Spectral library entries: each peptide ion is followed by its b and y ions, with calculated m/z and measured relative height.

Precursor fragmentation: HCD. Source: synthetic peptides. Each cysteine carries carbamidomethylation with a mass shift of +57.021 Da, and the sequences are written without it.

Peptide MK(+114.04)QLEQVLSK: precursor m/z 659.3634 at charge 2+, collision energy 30
147.113 20 y1
234.145 63 y2
347.229 38 y3
372.689 2 b5(2+)
374.186 35 b2
436.718 7 b6(2+)
446.297 17 y4
486.253 4 b7(2+)
502.244 30 b3
574.356 22 y5
586.311 3 b9(2+)
593.843 50 y9(2+)
615.328 11 b4
703.398 38 y6
744.371 10 b5
816.483 52 y7
872.429 13 b6
944.541 100 y8
971.498 21 b7
1084.582 15 b8
1171.614 4 b9
1186.679 7 y9

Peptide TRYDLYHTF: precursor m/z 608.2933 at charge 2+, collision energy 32
166.086 31 y1
267.134 15 y2
404.193 6 y3
475.230 26 b7(2+)
525.754 34 b8(2+)
536.246 25 b4
649.330 31 b5
812.394 100 b6
949.453 15 b7
958.430 2 y7

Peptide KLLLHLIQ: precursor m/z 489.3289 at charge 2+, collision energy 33
147.076 100 y1
242.186 8 b2
260.160 32 y2
303.210 34 b5(2+)
355.270 9 b3
359.752 25 b6(2+)
373.245 4 y3
416.294 4 b7(2+)
468.354 14 b4
510.303 23 y4
605.413 65 b5
623.388 5 y5
718.497 57 b6
736.472 19 y6
831.581 21 b7
849.556 17 y7